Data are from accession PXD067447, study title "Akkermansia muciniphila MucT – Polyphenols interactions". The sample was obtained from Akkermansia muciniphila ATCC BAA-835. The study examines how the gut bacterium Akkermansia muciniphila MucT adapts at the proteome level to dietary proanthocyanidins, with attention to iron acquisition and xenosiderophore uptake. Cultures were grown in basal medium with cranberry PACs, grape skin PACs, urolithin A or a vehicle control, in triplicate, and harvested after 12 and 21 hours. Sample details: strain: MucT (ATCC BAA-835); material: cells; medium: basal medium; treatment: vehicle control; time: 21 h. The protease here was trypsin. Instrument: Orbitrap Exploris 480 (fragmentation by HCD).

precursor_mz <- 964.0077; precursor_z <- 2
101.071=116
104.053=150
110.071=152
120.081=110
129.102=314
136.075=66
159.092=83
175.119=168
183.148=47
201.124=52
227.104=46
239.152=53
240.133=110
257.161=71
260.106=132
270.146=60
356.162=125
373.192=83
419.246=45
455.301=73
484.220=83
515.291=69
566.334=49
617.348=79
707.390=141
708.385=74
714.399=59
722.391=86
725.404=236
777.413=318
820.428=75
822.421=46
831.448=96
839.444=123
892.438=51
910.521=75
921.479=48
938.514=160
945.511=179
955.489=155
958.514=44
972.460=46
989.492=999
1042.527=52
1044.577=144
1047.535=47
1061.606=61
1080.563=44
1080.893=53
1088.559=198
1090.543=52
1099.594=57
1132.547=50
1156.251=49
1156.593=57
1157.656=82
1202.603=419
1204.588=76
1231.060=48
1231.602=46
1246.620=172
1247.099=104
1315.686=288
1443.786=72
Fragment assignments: y1 +R at 175.119, y3 +IM at 419.246, y7 at 777.413, y8 +D at 892.438, y9 +P at 989.492, y10 +V at 1088.559, y11 +N at 1202.603, y12 +L at 1315.686, y13 +K at 1443.786, y13++ at 722.391, b3 +[Gln->pyro-Glu]-QIM at 356.162, b4 +Q at 484.220, b6 +KL at 725.404, b7 +N at 839.444, b8 +V at 938.514, y9-NH3 at 972.460, b6-H2O at 707.390, b7-NH3 at 822.421, b8-NH3 at 921.479, a8 at 910.521, precursor-NH3++ at 955.489, int. QK at 257.161, int. MQ at 260.106, int. IMQ at 373.192, int. KLNV at 455.301, immonium Q at 101.071, immonium M at 104.053
Matches:
  [Gln->pyro-Glu]-QIMQKLNVPDGMGIIMR (prob. 99%)
Chemical formula: C83H143N23O23S3 | Error: +6.2 ppm | Matched intensity: 60% | Bonds covered: 10 of 16 | Taxon: Akkermansia muciniphila | Neutral mass: 1926.001 Da | Stretches of unproven order: Q1-M3, G11-I14, I15-M16